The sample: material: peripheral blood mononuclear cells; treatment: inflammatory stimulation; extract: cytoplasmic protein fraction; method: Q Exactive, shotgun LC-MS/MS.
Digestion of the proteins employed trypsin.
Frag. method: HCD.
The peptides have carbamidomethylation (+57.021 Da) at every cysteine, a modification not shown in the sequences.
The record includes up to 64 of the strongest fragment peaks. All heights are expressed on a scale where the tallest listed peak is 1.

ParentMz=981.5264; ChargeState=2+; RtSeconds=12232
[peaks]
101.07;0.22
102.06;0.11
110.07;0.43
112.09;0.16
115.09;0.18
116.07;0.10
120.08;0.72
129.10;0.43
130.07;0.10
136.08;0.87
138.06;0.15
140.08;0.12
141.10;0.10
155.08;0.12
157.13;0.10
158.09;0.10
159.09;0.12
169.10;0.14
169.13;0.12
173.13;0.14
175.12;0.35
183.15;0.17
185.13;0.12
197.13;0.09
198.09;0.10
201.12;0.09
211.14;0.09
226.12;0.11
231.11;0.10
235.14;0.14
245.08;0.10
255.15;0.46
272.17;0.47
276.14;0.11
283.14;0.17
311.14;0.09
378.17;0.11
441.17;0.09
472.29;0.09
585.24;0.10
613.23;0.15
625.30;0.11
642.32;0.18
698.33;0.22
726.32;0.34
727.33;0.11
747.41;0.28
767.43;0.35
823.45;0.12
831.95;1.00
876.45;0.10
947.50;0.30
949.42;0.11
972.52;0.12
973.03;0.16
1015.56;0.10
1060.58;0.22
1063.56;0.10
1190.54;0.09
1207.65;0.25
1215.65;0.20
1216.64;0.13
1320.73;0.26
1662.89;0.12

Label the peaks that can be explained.
175.12 y1; 272.17 y2; 472.29 y4; 747.41 y6; 876.45 y7; 947.50 y8; 1060.58 y9; 1207.65 y10; 1320.73 y11; 767.43 y13²⁺; 1662.89 y14; 831.95 y14²⁺; 185.13 b2; 642.32 b6; 1015.56 b9; 1215.65 b11; 158.09 y1-NH3; 255.15 y2-NH3; 823.45 y14-NH3²⁺; 625.30 b6-NH3; 157.13 a2; 972.52 prec-H2O²⁺; 973.03 prec-NH3²⁺; 173.13 int(SI-CO); 183.15 int(IP-CO); 201.12 int(SI); 211.14 int(IP); 245.08 int(DE); 276.14 int(FQ); 101.07 Imm-Q; 102.06 Imm-E; 112.09 Imm-R-NH3; 120.08 Imm-F

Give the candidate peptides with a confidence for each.
IADEGRLFLAEFQSIPR
Estimated confidence: 99%

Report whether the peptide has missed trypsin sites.
Yes, 1: after R6.